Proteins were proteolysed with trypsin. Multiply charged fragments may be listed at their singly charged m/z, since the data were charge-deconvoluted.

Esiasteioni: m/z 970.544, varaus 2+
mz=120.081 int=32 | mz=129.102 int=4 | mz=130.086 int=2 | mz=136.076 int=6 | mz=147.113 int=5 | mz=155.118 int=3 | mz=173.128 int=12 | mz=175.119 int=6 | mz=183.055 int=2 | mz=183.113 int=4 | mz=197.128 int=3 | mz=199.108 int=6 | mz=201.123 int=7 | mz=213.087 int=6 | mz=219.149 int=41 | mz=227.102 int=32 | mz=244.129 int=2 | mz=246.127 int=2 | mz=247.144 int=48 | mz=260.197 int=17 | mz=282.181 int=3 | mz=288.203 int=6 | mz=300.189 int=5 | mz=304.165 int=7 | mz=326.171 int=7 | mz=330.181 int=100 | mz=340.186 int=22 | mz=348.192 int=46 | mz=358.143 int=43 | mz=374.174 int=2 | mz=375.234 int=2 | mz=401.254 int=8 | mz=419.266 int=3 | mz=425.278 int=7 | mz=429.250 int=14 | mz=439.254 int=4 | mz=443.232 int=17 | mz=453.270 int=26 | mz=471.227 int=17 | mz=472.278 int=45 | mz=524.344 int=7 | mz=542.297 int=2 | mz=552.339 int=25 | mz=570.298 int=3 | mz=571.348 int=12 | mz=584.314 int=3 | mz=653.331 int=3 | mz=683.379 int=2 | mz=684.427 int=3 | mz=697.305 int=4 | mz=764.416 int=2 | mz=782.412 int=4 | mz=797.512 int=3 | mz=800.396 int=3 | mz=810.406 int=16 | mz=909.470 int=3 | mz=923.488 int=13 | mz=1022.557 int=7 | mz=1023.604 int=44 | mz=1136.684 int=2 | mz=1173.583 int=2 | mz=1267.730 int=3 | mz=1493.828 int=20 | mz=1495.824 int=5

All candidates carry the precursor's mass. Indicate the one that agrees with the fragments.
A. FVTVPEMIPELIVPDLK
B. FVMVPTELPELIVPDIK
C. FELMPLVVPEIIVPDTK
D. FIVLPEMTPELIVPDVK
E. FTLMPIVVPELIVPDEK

A = FVTVPEMIPELIVPDLK. In terms of matched b and y ions, the counts are 12 for A, 9 for B, 1 for C, 1 for D and 1 for E.

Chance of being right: 0.99
Explained peaks: 120.081: immonium F, 129.102: y1-H2O, 130.086: y1-NH3, 147.113: y1, 173.128: internal-VT-CO, 183.113: internal-VT-H2O, 197.128: internal-VP, 199.108: internal-PE-CO, 201.123: internal-VT, 213.087: internal-PD, 219.149: a2, 227.102: internal-PE, 247.144: b2, 260.197: y2, 326.171: internal-VPE, 330.181: b3-H2O, 340.186: internal-IPE, 348.192: b3, 358.143: internal-PEM, 374.174: internal-EMI, 429.250: b4-H2O, 453.270: internal-IPEL, 471.227: internal-PEMI, 472.278: y4, 552.339: internal-PELIV, 571.348: y5, 684.427: y6, 797.512: y7, 1023.604: y9, 1136.684: y10, 1267.730: y11, 1493.828: y13